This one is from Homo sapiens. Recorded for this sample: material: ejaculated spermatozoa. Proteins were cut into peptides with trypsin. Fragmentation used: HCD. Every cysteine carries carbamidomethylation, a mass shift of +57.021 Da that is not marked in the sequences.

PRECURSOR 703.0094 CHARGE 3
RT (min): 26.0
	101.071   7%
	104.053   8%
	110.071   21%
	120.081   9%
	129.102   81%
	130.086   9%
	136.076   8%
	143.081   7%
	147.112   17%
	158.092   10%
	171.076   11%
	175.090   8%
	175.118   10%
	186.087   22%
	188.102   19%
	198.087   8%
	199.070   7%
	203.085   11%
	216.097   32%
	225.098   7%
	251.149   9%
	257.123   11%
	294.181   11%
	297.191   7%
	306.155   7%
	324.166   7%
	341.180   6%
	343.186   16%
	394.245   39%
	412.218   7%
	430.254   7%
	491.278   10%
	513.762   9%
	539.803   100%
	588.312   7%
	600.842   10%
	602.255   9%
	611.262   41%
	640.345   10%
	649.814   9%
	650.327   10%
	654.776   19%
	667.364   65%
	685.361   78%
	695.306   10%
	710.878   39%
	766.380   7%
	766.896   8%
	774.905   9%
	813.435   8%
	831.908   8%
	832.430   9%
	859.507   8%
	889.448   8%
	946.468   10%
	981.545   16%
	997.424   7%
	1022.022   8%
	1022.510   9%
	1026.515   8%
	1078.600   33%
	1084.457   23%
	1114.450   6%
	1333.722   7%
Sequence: NTNNN[Deamidated]QSPSAPPAKPPSTQR
Estimated confidence: more likely than not, 80%
Lower-ranked matches: NTNN[Deamidated]NQSPSAPPAKPPSTQR, less likely, 10%; NTNNNQ[Deamidated]SPSAPPAKPPSTQR, less likely, 5%
Localization is not certain.
Interpreted peaks under the best match: 175.118 is y1; 588.312 is y5; 685.361 is y6; 343.186 is y6 2+; 981.545 is y9; 491.278 is y9 2+; 1078.600 is y10; 539.803 is y10 2+; 1333.722 is y13; 667.364 is y13 2+; 710.878 is y14 2+; 774.905 is y15 2+; 832.430 is y16 2+; 889.448 is y17 2+; 946.468 is y18 2+; 216.097 is b2; 158.092 is y1-NH3; 198.087 is b2-H2O; 199.070 is b2-NH3; 188.102 is a2; 297.191 is internal PAK; 394.245 is internal PPAK; 101.071 is imm Q